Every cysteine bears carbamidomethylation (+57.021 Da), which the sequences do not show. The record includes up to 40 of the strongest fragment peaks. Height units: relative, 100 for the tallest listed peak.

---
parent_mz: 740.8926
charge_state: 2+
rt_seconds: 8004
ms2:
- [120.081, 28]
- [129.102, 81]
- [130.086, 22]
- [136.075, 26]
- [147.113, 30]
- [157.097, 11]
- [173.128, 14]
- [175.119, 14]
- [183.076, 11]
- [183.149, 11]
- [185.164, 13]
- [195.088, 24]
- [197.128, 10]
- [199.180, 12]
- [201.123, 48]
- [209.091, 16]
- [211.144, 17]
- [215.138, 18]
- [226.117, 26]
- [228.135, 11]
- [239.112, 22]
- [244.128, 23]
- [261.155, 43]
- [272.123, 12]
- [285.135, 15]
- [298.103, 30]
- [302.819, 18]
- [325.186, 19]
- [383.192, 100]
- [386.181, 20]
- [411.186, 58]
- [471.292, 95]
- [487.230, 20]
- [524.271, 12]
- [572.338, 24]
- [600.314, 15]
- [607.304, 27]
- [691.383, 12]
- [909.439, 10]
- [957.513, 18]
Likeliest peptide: [Gln->pyro-Glu]-QADILTFHTPLNK
Estimated probability: 99%
Mods: cyclisation to pyroglutamate on the N-terminus; Calculated monoisotopic mass: 1479.7722 Da; Organism: Proteus mirabilis
Assigned peaks: 383.192 (a4), 471.292 (y4), 129.102 (y1-18), 411.186 (b4), 261.155 (y2), 147.113 (y1), 298.103 (b3), 120.081 (Imm-F), 607.304 (b6-18), 572.338 (y5), 244.128 (y2-17), 239.112 (int. HT), 130.086 (y1-17), 386.181 (int. TFH), 487.230 (int. TFHT), 325.186 (int. PLN), 215.138 (int. LT), 957.513 (y8), 211.144 (int. PL), 285.135 (int. FH), 691.383 (y6-18), 524.271 (b5), 183.149 (int. PL-28), 228.135 (int. LN), 183.076 (b2), 909.439 (b8), 197.128 (int. LT-18)

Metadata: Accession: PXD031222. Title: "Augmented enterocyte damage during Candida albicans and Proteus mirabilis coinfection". Species in the dataset: Candida albicans and Proteus mirabilis HI4320. Experimental condition: strain: HI4320; medium: KBM cell culture medium; treatment: none (unconditioned medium); time: 5 h. Digestion enzyme: trypsin. Acquisition instrument: Q Exactive HF.